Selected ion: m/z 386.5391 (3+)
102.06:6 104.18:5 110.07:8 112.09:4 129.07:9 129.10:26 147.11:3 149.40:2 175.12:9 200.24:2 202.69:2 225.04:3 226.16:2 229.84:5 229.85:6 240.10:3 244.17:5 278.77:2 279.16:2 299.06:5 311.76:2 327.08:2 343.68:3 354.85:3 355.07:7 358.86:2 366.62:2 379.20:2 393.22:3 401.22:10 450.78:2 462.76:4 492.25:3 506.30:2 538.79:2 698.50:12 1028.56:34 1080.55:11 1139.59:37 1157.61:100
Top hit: ESRVERPER
Reliability: 99%
Elemental formula: C46H80N18O17; Error: +0.5 ppm; Explained intensity: 52%; Bond coverage: 6 of 8; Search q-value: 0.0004
Marked peaks:
102.06 6 a1
104.18 5 n/a
110.07 8 n/a
112.09 4 R-17 immonium
129.07 9 n/a
129.10 26 n/a
147.11 3 n/a
149.40 2 n/a
175.12 9 y1
200.24 2 n/a
202.69 2 n/a
225.04 3 n/a
226.16 2 n/a
229.84 5 n/a
229.85 6 n/a
240.10 3 n/a
244.17 5 n/a
278.77 2 n/a
279.16 2 y4(2+)
299.06 5 n/a
311.76 2 n/a
327.08 2 n/a
343.68 3 y5(2+)
354.85 3 n/a
355.07 7 n/a
358.86 2 n/a
366.62 2 n/a
379.20 2 b6(2+)
393.22 3 y6(2+)
401.22 10 y3
450.78 2 n/a
462.76 4 y7-17(2+)
492.25 3 b8(2+)
506.30 2 n/a
538.79 2 n/a
698.50 12 n/a
1028.56 34 y8
1080.55 11 n/a
1139.59 37 n/a
1157.61 100 prec

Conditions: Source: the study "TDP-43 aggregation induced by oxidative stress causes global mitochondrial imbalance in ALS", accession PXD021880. The specimen is from Mus musculus. Enzyme used for proteolysis: trypsin. Measurements were performed with Q Exactive HF as the instrument. Multiply charged fragments may be listed at their singly charged m/z, since the data were charge-deconvoluted.